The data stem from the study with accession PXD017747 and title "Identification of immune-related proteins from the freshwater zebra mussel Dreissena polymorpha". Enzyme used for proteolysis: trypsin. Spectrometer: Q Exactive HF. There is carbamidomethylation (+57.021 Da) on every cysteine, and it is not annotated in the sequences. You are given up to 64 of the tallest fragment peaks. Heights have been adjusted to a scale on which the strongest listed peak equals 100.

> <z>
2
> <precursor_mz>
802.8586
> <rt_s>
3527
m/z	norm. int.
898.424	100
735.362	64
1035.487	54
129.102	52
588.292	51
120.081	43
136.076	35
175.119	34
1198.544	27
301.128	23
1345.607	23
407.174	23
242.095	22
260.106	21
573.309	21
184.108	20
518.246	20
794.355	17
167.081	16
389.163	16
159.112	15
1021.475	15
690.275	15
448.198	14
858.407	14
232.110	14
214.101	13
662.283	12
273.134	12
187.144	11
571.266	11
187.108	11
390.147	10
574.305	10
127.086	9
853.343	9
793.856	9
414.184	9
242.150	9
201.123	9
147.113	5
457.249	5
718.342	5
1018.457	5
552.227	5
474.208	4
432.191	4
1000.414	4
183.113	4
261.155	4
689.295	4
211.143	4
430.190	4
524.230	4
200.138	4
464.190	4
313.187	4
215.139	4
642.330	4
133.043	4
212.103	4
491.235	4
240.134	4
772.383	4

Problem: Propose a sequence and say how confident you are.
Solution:
  QMFYHYFPNMAR 0.99

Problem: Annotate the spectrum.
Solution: {"120.081": "F immonium", "136.076": "Y immonium", "175.119": "y1", "184.108": "PN-CO internal", "212.103": "PN internal", "232.110": "a2", "242.095": "b2-H2O", "260.106": "b2", "273.134": "YH-CO internal", "301.128": "YH internal", "389.163": "b3-H2O", "390.147": "b3-NH3", "407.174": "b3", "448.198": "FYH internal", "464.190": "YHY internal", "474.208": "y4-NH3", "491.235": "y4", "518.246": "y8++", "552.227": "b4-H2O", "571.266": "y5-NH3", "588.292": "y5", "689.295": "b5-H2O", "690.275": "b5-NH3", "718.342": "y6-NH3", "735.362": "y6", "793.856": "p-H2O++", "794.355": "p-NH3++", "853.343": "b6-NH3", "898.424": "y7", "1000.414": "b7-NH3", "1018.457": "y8-NH3", "1035.487": "y8", "1198.544": "y9", "1345.607": "y10"}

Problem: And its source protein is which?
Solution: ATP synthase subunit d, mitochondrial (DPMN_025155, A0A9D4LQS5), residues 136 to 147.

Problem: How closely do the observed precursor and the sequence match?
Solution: That is an error of -2.4 ppm, since the calculated m/z is 802.8605.

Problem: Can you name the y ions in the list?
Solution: y1, y4, y5, y6, y7, y8, y9 and y10.

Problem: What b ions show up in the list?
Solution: b2 and b3.